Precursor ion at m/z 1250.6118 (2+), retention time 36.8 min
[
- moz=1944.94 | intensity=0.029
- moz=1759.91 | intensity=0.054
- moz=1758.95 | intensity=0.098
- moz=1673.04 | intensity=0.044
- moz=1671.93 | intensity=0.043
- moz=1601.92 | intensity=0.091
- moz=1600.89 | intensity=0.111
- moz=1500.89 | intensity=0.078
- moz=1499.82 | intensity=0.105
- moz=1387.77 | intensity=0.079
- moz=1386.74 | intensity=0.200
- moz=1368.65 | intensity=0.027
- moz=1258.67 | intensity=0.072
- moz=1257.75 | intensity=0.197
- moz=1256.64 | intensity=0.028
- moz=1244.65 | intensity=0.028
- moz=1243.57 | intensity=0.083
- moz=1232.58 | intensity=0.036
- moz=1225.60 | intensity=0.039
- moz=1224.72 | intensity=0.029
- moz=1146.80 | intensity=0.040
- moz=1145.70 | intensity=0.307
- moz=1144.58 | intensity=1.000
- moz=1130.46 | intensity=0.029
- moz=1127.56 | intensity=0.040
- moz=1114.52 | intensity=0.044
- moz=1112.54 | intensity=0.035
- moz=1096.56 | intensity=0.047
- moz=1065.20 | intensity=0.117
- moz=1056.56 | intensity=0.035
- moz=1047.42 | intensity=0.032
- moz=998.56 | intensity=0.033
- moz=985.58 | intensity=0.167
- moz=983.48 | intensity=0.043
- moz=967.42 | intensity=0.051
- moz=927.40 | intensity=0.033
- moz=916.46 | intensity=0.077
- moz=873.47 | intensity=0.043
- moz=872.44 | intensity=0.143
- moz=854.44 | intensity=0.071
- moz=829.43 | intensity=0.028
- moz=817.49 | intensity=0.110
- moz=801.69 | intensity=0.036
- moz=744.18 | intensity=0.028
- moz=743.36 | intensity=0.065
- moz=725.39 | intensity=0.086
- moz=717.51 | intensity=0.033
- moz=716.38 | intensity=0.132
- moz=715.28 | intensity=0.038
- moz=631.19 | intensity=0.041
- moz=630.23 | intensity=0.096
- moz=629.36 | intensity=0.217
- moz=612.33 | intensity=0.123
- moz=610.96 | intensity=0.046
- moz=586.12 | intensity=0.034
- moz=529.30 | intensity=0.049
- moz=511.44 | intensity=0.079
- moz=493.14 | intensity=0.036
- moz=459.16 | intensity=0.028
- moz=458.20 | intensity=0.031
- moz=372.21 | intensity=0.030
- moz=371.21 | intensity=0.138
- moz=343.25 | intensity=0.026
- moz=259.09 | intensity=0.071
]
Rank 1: EEIPSGESATIEIPMVTSPNAEAK (0.99)
Calculated mass: 2499.2051 Da
Share of listed intensity explained: 76%
Bond coverage: 15 of 23
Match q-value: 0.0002
Measured neutral mass: 2499.209 Da
Stretches of unproven order: P4-S5, G6-E7, P19-K24
Ions assigned: 259.09 = b2+, 372.21 = b3+, 612.33 = y6-NH3+, 629.36 = y6+, 630.23 = y6+ iso1, 716.38 = y7+, 717.51 = y7+ iso1, 725.39 = b7-NH3+, 817.49 = y8+, 829.43 = b8+, 872.44 = a9+, 916.46 = y9+, 983.48 = b10-H2O+, 1047.42 = y10+, 1065.20 = y21++, 1096.56 = b11-H2O+, 1114.52 = b11+, 1127.56 = y11-NH3+, 1144.58 = y11+, 1145.70 = y11+ iso1, 1225.60 = b12-H2O+, 1243.57 = b12+, 1244.65 = b12+ iso1, 1257.75 = y12+, 1258.67 = y12+ iso1, 1368.65 = y13-H2O+, 1386.74 = y13+, 1387.77 = y13+ iso1, 1499.82 = y14+, 1500.89 = y14+ iso1, 1600.89 = y15+, 1601.92 = y15+ iso1, 1671.93 = y16+, 1673.04 = y16+ iso1, 1758.95 = y17+, 1759.91 = y17+ iso1, 1944.94 = y19+

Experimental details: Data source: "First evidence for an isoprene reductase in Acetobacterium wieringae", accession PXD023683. The sample: organism: enrichment culture (Acetobacterium wieringae and Comamonas sp.); material: cells; medium: H2/bicarbonate minimal medium; treatment: isoprene; time: 10 days. For digestion, trypsin was used. Instrument = Orbitrap Fusion Lumos; fragmentation = HCD. Fragment m/z values are accurate only to about 0.5.